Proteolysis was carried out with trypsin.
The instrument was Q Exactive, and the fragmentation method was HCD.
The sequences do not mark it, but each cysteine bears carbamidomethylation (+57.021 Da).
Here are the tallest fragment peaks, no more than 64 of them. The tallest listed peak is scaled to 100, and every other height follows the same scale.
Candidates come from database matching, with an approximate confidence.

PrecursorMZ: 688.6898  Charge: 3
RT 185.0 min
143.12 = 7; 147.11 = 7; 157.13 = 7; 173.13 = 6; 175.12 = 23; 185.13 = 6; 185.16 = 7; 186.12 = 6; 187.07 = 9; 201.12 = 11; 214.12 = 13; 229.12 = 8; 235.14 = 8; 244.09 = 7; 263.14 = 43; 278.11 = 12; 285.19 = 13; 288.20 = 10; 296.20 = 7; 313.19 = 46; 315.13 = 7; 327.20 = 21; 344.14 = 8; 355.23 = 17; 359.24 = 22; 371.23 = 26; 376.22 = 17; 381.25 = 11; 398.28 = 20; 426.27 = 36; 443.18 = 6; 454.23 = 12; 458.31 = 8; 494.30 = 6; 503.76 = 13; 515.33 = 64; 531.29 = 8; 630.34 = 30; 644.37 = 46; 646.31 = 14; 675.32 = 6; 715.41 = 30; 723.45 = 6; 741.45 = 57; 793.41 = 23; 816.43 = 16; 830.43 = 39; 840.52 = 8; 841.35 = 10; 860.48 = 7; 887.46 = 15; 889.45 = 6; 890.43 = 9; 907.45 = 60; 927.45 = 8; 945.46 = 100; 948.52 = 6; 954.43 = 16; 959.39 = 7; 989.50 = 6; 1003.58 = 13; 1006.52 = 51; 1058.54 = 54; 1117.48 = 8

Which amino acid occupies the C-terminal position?
The residue is arginine (R).

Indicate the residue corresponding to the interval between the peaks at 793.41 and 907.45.
The residue matching the gap of 114.04 is asparagine (N), residue mass 114.04.

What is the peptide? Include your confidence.
KEISTAYNVLDDEAGVALR 95%

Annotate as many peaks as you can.
mz,ion
157.13,AL-CO internal
173.13,IS-CO internal
175.12,y1
185.13,AL internal
186.12,NV-CO internal
201.12,IS internal
214.12,NV internal
229.12,LD internal
278.11,YN internal
288.20,y2
327.20,NVL internal
344.14,LDD internal
359.24,y3
371.23,b3
454.23,b8++
458.31,y4
503.76,b9++
515.33,y5
630.34,b6
715.41,y7
793.41,b7
830.43,y8
890.43,b8-NH3
907.45,b8
927.45,y9-H2O
945.46,y9
1006.52,b9
1058.54,y10

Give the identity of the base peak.
m/z 945.46 is y9: the last 9 residues (DDEAGVALR), charge 1+.

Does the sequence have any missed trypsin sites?
Number missed: 1, directly after K1.

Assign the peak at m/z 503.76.
The peak at m/z 503.76 comes from b9++, that is, the first 9 residues (KEISTAYNV), charge 2+.

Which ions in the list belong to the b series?
b3, b6, b7, b8 and b9.